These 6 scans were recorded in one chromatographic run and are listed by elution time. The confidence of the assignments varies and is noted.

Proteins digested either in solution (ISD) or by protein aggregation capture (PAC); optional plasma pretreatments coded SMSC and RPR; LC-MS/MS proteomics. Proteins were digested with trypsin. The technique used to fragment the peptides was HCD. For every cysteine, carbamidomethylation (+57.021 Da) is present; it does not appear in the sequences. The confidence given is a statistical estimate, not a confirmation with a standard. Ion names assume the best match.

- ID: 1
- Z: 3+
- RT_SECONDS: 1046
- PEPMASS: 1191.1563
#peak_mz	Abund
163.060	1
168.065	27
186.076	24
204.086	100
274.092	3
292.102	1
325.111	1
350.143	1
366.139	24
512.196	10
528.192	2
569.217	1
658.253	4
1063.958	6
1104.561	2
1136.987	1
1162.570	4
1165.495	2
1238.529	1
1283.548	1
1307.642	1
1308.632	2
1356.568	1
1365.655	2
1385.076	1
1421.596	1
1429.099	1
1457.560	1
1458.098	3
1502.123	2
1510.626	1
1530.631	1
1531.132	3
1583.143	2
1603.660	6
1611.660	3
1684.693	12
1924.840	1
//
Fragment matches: none
Putative peptide: no peptide assigned

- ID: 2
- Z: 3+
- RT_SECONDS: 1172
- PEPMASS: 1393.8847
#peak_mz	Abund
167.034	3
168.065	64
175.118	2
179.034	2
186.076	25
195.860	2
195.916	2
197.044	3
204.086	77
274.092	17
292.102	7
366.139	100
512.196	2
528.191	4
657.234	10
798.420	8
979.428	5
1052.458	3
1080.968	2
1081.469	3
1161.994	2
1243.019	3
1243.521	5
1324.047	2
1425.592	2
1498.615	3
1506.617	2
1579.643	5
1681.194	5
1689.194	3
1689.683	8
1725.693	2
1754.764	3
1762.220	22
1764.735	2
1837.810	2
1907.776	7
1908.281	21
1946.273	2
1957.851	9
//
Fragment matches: none
Putative peptide: unidentified

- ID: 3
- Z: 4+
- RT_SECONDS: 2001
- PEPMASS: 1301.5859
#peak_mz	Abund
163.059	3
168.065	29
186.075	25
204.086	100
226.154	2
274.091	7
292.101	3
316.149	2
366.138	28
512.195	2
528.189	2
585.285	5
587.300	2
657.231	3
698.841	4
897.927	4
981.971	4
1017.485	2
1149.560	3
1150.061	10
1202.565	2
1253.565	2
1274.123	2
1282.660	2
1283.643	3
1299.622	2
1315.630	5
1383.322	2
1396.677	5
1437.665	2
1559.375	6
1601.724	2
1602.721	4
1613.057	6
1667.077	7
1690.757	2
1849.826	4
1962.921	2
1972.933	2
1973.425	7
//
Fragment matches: none
Putative peptide: no peptide assigned

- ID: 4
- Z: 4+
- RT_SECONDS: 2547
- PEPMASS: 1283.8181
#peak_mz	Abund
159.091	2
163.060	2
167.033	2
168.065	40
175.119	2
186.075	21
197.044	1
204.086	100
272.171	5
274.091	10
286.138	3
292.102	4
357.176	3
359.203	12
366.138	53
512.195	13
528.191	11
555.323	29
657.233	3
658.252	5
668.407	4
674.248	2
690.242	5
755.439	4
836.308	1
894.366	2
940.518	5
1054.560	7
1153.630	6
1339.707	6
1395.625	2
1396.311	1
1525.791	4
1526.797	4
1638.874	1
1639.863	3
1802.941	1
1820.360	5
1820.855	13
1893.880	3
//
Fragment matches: none
Putative peptide: not identified

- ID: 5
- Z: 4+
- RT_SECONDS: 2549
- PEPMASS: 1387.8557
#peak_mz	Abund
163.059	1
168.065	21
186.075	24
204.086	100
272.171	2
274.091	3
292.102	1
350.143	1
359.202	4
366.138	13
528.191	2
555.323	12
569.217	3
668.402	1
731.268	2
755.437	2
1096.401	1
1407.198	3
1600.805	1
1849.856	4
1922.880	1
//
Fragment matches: none
Putative peptide: no reliable match

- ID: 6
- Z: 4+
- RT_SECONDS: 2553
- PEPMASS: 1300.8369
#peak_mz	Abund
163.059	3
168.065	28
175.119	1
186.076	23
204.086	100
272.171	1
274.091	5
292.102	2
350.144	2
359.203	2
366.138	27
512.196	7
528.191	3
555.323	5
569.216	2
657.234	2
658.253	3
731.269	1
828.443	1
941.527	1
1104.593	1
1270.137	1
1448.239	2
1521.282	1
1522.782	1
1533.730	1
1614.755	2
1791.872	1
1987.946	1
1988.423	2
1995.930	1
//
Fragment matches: none
Putative peptide: none found